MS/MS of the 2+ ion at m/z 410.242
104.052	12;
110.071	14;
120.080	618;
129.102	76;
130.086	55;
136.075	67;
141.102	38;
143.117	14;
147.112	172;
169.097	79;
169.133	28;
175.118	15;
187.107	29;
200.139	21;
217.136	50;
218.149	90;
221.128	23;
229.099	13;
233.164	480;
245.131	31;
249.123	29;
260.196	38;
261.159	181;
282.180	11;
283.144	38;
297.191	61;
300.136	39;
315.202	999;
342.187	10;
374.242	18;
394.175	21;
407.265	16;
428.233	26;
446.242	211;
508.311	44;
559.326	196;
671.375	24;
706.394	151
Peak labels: y1 147.112; y2 218.149; y3 315.202; y4 446.242; y5 559.326; y6 706.394; b2 261.159; b3 374.242; y1-H2O 129.102; y1-NH3 130.086; y2-H2O 200.139; y3-H2O 297.191; y4-H2O 428.233; a2 233.164; internal PA-CO 141.102; internal PA 169.097; internal LM-CO 217.136; internal MP 229.099; internal LM 245.131; internal MPA 300.136; internal LMP 342.187; imm(M) 104.052; imm(F) 120.080
Potential peptides: {"LFLMPAK": "99%"}
Molecular formula: C40H66N8O8S; Monoisotopic mass: 818.4724 Da; Explained intensity: 90%; Source protein: Electrogenic sodium bicarbonate cotransporter 4 (SLC4A5, Q9BY07); Residues: 995-1001; Organism: Homo sapiens

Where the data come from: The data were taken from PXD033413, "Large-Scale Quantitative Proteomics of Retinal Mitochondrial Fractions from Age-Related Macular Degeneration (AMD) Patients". Taxon: Homo sapiens. Conditions of this sample: material: retinal pigment epithelium, organelle-enriched fraction; clinical group: early AMD (Minnesota Grading System stage 2). The digesting enzyme was trypsin. For these measurements the instrument was Orbitrap Fusion Lumos.